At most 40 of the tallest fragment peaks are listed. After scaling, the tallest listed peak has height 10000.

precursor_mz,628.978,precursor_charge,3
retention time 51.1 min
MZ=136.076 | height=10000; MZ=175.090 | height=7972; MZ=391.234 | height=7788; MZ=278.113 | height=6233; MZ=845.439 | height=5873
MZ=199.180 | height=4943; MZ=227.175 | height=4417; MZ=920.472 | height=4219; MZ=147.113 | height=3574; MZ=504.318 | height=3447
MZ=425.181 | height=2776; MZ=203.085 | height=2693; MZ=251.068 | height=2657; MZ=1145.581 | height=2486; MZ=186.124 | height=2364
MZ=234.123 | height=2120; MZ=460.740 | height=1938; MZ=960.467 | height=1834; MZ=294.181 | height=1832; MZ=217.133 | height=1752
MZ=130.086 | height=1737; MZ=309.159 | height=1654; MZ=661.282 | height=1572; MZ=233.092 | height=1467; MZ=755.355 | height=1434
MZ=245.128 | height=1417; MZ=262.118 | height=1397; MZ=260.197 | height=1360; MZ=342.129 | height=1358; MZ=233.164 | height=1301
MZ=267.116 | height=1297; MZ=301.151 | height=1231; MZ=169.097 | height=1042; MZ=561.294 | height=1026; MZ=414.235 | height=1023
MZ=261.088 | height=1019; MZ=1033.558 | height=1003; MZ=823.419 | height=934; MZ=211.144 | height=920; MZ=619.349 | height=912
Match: AM(ox)FNFLGKDPEDLPFK
How sure: 99%
Formula: C88H129N19O25S; Calculated monoisotopic mass: 1883.9128 Da; Intensity explained: 31%; Measured neutral mass: 1883.912 Da; Residues the ladder does not order: A1-L6, G7-K8, P10-E11
Peak assignments:
MZ=136.076 | height=10000 | id=?; MZ=175.090 | height=7972 | id=?; MZ=391.234 | height=7788 | id=y3; MZ=278.113 | height=6233 | id=?; MZ=845.439 | height=5873 | id=y7
MZ=199.180 | height=4943 | id=?; MZ=227.175 | height=4417 | id=?; MZ=920.472 | height=4219 | id=?; MZ=147.113 | height=3574 | id=y1; MZ=504.318 | height=3447 | id=y4
MZ=425.181 | height=2776 | id=?; MZ=203.085 | height=2693 | id=?; MZ=251.068 | height=2657 | id=?; MZ=1145.581 | height=2486 | id=y10; MZ=186.124 | height=2364 | id=?
MZ=234.123 | height=2120 | id=?; MZ=460.740 | height=1938 | id=?; MZ=960.467 | height=1834 | id=y8; MZ=294.181 | height=1832 | id=y2; MZ=217.133 | height=1752 | id=?
MZ=130.086 | height=1737 | id=y1-NH3; MZ=309.159 | height=1654 | id=?; MZ=661.282 | height=1572 | id=?; MZ=233.092 | height=1467 | id=?; MZ=755.355 | height=1434 | id=?
MZ=245.128 | height=1417 | id=?; MZ=262.118 | height=1397 | id=?; MZ=260.197 | height=1360 | id=?; MZ=342.129 | height=1358 | id=int DPE; MZ=233.164 | height=1301 | id=?
MZ=267.116 | height=1297 | id=?; MZ=301.151 | height=1231 | id=int GKD; MZ=169.097 | height=1042 | id=?; MZ=561.294 | height=1026 | id=?; MZ=414.235 | height=1023 | id=int LGKD
MZ=261.088 | height=1019 | id=?; MZ=1033.558 | height=1003 | id=?; MZ=823.419 | height=934 | id=?; MZ=211.144 | height=920 | id=?; MZ=619.349 | height=912 | id=y5

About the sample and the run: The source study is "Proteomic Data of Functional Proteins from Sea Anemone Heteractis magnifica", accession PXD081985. The sample: organism: Heteractis magnifica; material: tentacle tissue. The sample was digested using trypsin. Spectra from Q Exactive, fragmentation method HCD.